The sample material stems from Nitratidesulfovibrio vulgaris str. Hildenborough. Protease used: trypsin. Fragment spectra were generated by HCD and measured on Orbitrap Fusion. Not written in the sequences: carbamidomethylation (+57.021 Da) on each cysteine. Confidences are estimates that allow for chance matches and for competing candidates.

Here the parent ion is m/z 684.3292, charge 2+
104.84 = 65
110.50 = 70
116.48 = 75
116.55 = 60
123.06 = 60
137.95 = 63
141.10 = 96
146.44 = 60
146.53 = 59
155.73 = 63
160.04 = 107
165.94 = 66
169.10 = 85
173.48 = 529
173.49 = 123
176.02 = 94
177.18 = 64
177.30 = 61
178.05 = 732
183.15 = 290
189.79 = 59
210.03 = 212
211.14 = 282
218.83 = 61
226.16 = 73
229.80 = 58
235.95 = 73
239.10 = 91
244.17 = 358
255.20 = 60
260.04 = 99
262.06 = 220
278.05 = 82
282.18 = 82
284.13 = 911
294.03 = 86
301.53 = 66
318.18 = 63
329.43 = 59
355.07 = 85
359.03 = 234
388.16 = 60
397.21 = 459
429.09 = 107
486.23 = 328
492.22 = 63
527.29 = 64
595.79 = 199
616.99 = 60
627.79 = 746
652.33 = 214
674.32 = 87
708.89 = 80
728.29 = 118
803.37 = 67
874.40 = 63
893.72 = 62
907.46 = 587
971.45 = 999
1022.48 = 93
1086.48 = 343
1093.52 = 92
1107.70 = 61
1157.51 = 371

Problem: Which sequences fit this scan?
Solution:
#1 LPADPAEM(+15.99)GPEPK (confidence 0.99)

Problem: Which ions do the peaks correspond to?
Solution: 244.17 y2 +PK; 527.29 y5 +GPE; 674.32 y6 +M(+15.99); 803.37 y7 +E; 874.40 y8 +A; 971.45 y9 +P; 486.23 y9²⁺; 1086.48 y10 +D; 1157.51 y11 +A; 627.79 y12²⁺ +P; 211.14 b2 +LP; 282.18 b3 +A; 397.21 b4 +D; 226.16 y2-H2O; 907.46 y9-CH4SO; 1022.48 y10-CH4SO; 1093.52 y11-CH4SO; 595.79 y12-CH4SO²⁺; 183.15 a2; 652.33 p-CH4SO²⁺; 284.13 internal PAD

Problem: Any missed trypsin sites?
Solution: Missed cleavages: none.

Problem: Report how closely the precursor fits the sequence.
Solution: Calc. m/z 684.3292, error 0.0 ppm.

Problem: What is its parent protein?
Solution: Lipoprotein, putative (DVU_0148, Q72FR5), residues 68 to 80.